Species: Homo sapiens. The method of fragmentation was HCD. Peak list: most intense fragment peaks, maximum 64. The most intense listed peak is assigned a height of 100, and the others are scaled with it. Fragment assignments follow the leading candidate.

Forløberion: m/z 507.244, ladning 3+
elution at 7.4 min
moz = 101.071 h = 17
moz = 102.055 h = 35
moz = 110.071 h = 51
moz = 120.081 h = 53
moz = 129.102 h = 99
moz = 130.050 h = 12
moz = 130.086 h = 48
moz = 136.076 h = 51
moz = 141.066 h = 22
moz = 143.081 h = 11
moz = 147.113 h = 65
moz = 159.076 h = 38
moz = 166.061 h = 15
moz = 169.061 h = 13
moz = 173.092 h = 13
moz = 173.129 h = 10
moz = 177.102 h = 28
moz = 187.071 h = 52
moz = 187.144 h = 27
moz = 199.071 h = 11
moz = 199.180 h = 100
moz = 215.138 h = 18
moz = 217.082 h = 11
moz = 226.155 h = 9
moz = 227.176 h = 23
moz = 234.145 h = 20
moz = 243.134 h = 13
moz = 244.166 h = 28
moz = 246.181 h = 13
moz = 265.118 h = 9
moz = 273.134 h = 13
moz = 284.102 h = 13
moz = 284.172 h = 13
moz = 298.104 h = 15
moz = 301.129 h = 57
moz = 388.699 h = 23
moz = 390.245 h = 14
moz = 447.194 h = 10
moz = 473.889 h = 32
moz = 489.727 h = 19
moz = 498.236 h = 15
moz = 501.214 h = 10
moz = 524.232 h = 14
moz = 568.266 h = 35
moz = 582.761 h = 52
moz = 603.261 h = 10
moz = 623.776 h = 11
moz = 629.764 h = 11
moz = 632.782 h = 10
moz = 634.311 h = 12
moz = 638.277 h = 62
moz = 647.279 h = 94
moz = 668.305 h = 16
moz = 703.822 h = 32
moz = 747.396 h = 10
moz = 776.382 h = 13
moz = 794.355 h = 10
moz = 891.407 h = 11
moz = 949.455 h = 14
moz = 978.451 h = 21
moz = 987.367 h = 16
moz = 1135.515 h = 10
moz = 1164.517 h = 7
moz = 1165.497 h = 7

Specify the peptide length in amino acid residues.
13 residues long.

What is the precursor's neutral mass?
By the relation M = (m/z − 1.00728) × 3, M is 1518.710 Da.

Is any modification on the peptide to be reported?
No reportable modification.

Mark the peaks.
101.07: immonium Q, 102.06: immonium E, 129.10: y1-H2O, 130.09: y1-NH3, 147.11: y1, 173.09: y3-NH3^2, 199.18: a2, 227.18: b2, 234.15: y2, 388.70: y6^2, 489.73: y8^2, 582.76: y10^2, 638.28: y11-H2O^2, 647.28: y11^2, 703.82: y12^2, 776.38: y6, 891.41: y7, 978.45: y8, 1164.52: y10

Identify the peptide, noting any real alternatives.
LLEGESDEREQSK
Estimated confidence: 99%

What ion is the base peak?
Identity of m/z 199.180: a2 - the first 2 residues (LL), charge 1+, minus CO.

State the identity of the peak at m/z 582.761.
m/z 582.761 corresponds to y10^2, i.e. the last 10 residues (GESDEREQSK), charge 2+.

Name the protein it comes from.
Metastasis-associated protein MTA3 (MTA3, Q9BTC8), residues 164 to 176.

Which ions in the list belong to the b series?
b2.